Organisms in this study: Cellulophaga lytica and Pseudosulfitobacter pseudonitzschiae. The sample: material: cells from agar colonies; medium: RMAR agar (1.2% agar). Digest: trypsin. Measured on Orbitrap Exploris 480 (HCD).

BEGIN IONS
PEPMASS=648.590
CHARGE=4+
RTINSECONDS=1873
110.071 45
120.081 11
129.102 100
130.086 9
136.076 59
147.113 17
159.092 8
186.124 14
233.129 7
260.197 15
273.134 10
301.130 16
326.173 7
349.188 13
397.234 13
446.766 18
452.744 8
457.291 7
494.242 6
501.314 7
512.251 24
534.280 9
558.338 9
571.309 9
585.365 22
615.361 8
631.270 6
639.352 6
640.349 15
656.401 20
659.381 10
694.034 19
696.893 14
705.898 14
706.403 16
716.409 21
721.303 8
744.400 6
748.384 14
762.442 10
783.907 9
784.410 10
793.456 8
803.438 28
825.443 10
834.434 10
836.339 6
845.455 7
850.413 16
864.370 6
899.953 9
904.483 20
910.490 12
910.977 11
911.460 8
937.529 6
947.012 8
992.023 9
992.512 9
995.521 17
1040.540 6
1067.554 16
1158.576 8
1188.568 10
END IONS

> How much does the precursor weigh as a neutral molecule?
Taking the proton mass 1.00728 off the m/z and then multiplying by 4 gives 2590.331 Da.

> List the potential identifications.
- YGKYPYGLGSHFTIDVHAPVEIK - 0.99

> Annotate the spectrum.
110.071 -> imm. H, 120.081 -> imm. F, 129.102 -> y1-H2O, 130.086 -> y1-NH3, 136.076 -> imm. Y, 147.113 -> y1, 186.124 -> internal-GK, 260.197 -> y2, 326.173 -> internal-PVE, 349.188 -> b3, 397.234 -> y7++, 446.766 -> y8++, 494.242 -> b4-H2O, 512.251 -> b4, 585.365 -> y5, 656.401 -> y6, 694.034 -> y19+++, 744.400 -> y13-H2O++, 748.384 -> y20+++, 793.456 -> y7, 825.443 -> y15++, 850.413 -> b15++, 899.953 -> b16++, 910.490 -> y17++, 992.023 -> y18++, 1040.540 -> y19++
Probable second peptide in the scan: LKDDVKPTDLATLIYTSGTTGRPK [z=4] - 457.291 -> y4, 558.338 -> y5, 571.309 -> b5, 659.381 -> y6, 716.409 -> y7, 803.438 -> y8, 904.483 -> y9, 1067.554 -> y10